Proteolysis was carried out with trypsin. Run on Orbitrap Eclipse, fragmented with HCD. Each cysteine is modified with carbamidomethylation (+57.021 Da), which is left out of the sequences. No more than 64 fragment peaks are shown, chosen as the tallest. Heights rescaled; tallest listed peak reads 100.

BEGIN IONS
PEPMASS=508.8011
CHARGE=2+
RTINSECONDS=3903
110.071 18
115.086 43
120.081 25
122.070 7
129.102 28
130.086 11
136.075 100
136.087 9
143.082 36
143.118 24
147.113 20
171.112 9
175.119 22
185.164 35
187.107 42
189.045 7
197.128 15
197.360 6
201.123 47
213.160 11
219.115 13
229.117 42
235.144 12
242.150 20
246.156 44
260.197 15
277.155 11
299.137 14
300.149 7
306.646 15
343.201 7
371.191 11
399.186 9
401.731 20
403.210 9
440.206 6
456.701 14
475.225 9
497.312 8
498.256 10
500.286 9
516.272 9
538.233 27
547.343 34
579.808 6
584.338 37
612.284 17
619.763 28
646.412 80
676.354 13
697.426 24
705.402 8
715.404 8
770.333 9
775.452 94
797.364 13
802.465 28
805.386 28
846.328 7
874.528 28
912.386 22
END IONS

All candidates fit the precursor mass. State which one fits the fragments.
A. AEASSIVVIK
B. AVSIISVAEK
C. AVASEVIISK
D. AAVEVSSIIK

Selected: D, AAVEVSSIIK.

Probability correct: 0.99
Fragment annotation: 775.452: y7, 646.412: y6, 115.086: a2, 143.082: b2, 547.343: y5, 874.528: y8, 129.102: y1-H2O, 242.150: b3, 147.113: y1, 260.197: y2, 130.086: y1-NH3, 371.191: b4, 500.286: precursor-NH3^2
Probably mixed in: DKLVGAIVYYDGQHNDAR/4 at m/z 509.26, with 175.119: y1, 246.156: y2, 475.225: y4, 584.338: b6, 612.284: y5, 697.426: b7, 797.364: y7, 912.386: y8